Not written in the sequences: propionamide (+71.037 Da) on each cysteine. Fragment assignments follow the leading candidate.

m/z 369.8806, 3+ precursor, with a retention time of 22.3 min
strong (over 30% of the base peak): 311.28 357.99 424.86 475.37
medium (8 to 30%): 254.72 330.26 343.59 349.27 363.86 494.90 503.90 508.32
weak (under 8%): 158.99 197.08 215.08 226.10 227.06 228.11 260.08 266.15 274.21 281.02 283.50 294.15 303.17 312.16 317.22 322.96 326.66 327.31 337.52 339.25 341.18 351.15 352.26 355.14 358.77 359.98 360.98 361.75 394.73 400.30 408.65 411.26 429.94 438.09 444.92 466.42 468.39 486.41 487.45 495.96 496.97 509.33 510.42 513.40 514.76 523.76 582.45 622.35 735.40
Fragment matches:
508.32,y4
254.72,y4^2+
622.35,y5 +N
424.86,y7^2+ +LI
475.37,y8^2+ +T
503.90,y9^2+ +G
158.99,b2 +TG
260.08,b3 +T
349.27,b7^2+
494.90,y9-18^2+
330.26,y9-18^3+
355.14,b4-18
311.28,y5^2+ or y8-18^3+
363.86,prec-18^3+
509.33,y4 isotope
Suggested sequence: TGTLINPHVR
Confidence: 99%
Also possible: -
Mods: none | Elemental formula: C48H82N16O14 | Calculated mass: 1106.6196 Da | Error: +0.3 ppm | Matched intensity: 69% | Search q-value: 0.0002 | Precursor neutral mass: 1106.620 Da

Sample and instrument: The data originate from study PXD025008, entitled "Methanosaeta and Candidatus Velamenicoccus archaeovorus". Experimental condition: run type: fraction series; organism: Methanosaeta and Candidatus Velamenicoccus archaeovorus (enrichment culture); material: cells; medium: methanogenic medium with limonene as carbon source; extract: 10 000 S pellet (10kS cells); fraction: gel slice 04. The protease here was trypsin. MS instrument: LTQ Orbitrap Velos | fragmentation: CID. Fragment tolerance: 0.5 m/z.